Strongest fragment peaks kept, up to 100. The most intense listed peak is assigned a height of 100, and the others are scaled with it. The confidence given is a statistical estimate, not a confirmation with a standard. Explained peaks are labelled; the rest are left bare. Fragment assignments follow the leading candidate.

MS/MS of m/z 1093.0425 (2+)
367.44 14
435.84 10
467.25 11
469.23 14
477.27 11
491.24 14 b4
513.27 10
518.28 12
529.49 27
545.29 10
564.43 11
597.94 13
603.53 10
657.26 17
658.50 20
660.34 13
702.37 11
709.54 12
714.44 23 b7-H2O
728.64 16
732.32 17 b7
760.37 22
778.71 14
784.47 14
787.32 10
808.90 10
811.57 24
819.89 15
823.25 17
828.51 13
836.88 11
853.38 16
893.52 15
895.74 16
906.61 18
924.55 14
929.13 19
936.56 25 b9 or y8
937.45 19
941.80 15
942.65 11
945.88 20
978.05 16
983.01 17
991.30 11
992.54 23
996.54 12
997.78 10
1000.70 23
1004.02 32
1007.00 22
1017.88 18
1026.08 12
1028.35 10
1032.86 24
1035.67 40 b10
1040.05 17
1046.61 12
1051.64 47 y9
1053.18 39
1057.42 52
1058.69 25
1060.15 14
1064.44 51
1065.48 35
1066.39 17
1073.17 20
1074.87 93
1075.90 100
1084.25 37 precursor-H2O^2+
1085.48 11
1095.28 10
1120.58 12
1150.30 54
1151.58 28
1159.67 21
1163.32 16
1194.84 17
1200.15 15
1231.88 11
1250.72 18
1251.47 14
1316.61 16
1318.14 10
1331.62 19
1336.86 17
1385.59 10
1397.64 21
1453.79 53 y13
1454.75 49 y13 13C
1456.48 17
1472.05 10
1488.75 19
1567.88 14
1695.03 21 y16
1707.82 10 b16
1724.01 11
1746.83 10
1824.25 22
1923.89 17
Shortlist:
#1 TPYEAGIGFVVDLDTEFVGR | 90%
Modifications: none
Chemical formula: C100H149N23O32
Calculated monoisotopic mass: 2184.0739 Da
Explained intensity: 17%
Bond coverage: 5 of 19
Protein: Probable aminomethyltransferase (gcvT, A0A558G8I0)
Precursor neutral mass: 2184.070 Da
Residues the ladder does not order: T1-E4, A5-I7, G8-V10, D12-E16, F17-R20

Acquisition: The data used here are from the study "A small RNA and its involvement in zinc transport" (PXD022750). The sample analysed here came from Haloferax volcanii. Conditions of this sample: strain: H66; genotype: wild type; material: cells; extract: cytosolic fraction; medium: Hv-Ca medium with uracil; time: exponential phase (OD650 0.6-0.74). Digest: trypsin. Data were collected with CID fragmentation on LTQ Orbitrap Velos. Fragments were measured at unit resolution, so match them within 0.5 m/z.